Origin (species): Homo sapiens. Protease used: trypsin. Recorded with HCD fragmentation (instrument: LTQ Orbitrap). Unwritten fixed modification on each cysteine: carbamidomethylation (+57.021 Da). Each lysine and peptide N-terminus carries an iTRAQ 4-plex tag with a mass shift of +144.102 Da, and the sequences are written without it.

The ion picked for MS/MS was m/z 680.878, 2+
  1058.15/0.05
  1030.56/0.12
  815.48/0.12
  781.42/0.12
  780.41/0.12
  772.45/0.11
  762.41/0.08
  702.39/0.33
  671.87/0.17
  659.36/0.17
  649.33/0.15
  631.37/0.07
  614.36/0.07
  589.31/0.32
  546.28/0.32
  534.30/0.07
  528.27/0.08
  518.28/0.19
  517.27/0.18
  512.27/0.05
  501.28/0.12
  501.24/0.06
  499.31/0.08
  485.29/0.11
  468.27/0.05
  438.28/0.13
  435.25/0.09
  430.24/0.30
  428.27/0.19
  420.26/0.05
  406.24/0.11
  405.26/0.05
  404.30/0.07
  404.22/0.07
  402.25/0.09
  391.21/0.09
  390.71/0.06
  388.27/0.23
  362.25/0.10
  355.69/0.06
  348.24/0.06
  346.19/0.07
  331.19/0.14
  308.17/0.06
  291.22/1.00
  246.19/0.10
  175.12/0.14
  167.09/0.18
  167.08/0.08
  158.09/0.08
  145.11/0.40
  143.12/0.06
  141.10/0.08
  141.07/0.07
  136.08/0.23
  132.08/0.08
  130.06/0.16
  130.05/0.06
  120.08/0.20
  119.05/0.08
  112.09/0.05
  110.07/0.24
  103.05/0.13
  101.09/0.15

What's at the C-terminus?
It is arginine (R).

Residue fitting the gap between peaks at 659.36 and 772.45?
Here the gap is 113.09, a match for leucine or isoleucine (L/I) with its residue mass of 113.08.

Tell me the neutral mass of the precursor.
Neutral mass: 1359.741 Da; formula: (m/z − 1.00728) × 2.

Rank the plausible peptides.
WSQLLANSAAR, 99%

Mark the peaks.
y1: 175.12
y4: 404.22
y6: 589.31
y7: 702.39
y8: 815.48
y10: 1030.56
b1: 331.19
b3: 546.28
b4: 659.36
b5: 772.45
y1-17: 158.09
y5-17: 501.24
b3-18: 528.27
a4: 631.37
precursor-18^2: 671.87
imm. R-17: 112.09
intact tag: 145.11

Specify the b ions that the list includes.
b1, b3, b4 and b5.